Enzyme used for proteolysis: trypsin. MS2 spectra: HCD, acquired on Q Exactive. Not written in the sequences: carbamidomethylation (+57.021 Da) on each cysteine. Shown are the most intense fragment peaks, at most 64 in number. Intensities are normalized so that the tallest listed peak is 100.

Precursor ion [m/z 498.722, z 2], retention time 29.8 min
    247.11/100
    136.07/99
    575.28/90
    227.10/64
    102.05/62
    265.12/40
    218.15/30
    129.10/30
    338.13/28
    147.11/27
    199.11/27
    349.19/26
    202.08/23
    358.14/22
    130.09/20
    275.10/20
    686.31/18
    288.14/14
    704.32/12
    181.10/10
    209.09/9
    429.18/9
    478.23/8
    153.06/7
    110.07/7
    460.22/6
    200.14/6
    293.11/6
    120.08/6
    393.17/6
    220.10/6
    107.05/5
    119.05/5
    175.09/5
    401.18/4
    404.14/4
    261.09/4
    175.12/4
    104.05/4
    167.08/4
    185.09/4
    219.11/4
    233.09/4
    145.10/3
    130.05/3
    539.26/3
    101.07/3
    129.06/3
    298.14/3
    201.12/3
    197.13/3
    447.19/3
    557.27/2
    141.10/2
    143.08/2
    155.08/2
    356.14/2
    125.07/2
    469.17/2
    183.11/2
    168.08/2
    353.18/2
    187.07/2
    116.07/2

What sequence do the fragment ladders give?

Precursor record: m/z 498.722 | charge 2+ | neutral mass 995.429 Da.

Here is the y series, read from the C-terminus and starting from water plus a proton (19.018):
y1 147.11: +128.09 = K
y2 218.15: +71.04 = A
y3 349.19: +131.04 = M
y4 478.23: +129.04 = E
y5 575.28: +97.05 = P
y6 704.32: +129.04 = E
How far from the last y ion to MH+? 292.12 = tentatively E + Y, order unknown

What the steps support is [292.12 Da]EPEMAK; they leave the rest open.

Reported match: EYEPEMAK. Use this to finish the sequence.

292.12: EY, 292.106 by calculation
Peptide mass: 995.427 Da (calculated).

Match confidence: 99%
Peak assignments:
mz,ion
147.11,y1
218.15,y2
349.19,y3
478.23,y4
575.28,y5
288.14,y5^2
704.32,y6
293.11,b2
129.10,y1-H2O
130.09,y1-NH3
200.14,y2-H2O
201.12,y2-NH3
460.22,y4-H2O
557.27,y5-H2O
686.31,y6-H2O
275.10,b2-H2O
404.14,b3-H2O
102.05,a1
265.12,a2
199.11,internal EP-CO
209.09,internal EP-H2O
227.10,internal EP
233.09,internal EM-CO
261.09,internal EM
338.13,internal EPE-H2O
356.14,internal EPE
358.14,internal PEM
429.18,internal PEMA
104.05,imm. M
136.07,imm. Y